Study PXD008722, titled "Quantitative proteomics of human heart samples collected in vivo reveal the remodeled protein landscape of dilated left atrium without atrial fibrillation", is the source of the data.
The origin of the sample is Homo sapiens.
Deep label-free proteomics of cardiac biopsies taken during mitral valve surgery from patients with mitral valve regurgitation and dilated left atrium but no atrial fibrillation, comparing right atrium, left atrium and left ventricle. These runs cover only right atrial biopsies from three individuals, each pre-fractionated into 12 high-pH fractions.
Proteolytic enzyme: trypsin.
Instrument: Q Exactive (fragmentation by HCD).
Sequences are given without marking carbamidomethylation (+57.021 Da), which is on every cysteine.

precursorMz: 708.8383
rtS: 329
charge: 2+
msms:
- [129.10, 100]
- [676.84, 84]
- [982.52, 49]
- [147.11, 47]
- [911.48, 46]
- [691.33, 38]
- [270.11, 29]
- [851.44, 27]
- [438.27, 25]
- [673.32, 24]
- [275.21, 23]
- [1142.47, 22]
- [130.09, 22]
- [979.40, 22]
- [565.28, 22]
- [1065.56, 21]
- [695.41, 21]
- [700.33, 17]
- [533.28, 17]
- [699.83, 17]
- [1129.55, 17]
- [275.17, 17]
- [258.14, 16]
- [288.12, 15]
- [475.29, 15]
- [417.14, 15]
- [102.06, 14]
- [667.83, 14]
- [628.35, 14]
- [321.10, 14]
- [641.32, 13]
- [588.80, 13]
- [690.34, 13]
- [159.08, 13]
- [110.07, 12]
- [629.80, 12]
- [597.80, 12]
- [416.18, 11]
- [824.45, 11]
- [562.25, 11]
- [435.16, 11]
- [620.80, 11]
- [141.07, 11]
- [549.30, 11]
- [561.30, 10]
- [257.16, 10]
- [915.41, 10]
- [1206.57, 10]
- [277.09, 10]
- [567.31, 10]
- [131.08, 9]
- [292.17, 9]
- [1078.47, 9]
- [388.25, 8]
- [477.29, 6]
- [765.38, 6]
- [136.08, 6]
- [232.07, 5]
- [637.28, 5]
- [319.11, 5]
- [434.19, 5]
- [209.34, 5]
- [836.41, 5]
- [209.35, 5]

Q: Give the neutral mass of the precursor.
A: With 1.00728 as the proton mass, (m/z − 1.00728) × 2 = 1415.662 Da.

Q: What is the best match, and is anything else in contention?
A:
#1 ASEM(+15.99)ASEKEYKK | 99%

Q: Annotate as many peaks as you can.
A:
- y1, 147.11
- y2, 275.21
- y3, 438.27
- y4, 567.31
- y5, 695.41
- y6, 824.45
- y7, 911.48
- y8, 982.52
- y9, 1129.55
- y9++, 565.28
- y10++, 629.80
- y11++, 673.32
- b2, 159.08
- b3, 288.12
- b4, 435.16
- b9, 979.40
- b10, 1142.47
- y1-H2O, 129.10
- y1-NH3, 130.09
- y4-H2O, 549.30
- y9-CH4SO, 1065.56
- y9-CH4SO++, 533.28
- y10-CH4SO++, 597.80
- y10-H2O++, 620.80
- y11-CH4SO++, 641.32
- b2-H2O, 141.07
- b3-H2O, 270.11
- b4-H2O, 417.14
- b9-CH4SO, 915.41
- b10-CH4SO, 1078.47
- b11-CH4SO, 1206.57
- a2, 131.08
- precursor-CH4SO++, 676.84
- precursor-H2O++, 699.83
- precursor-NH3++, 700.33
- internal EK, 258.14
- internal EM(+15.99), 277.09
- internal YK, 292.17
- imm(E), 102.06
- imm(Y), 136.08

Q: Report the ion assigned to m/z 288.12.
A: Ion: b3. m/z: 288.12. Corresponds to the first 3 residues (ASE), charge 1+.

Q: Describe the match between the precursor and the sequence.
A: From the calculated m/z, 708.8374, an error of +1.3 ppm follows.

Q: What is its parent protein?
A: Nebulette (NEBL, O76041), residues 440 to 451.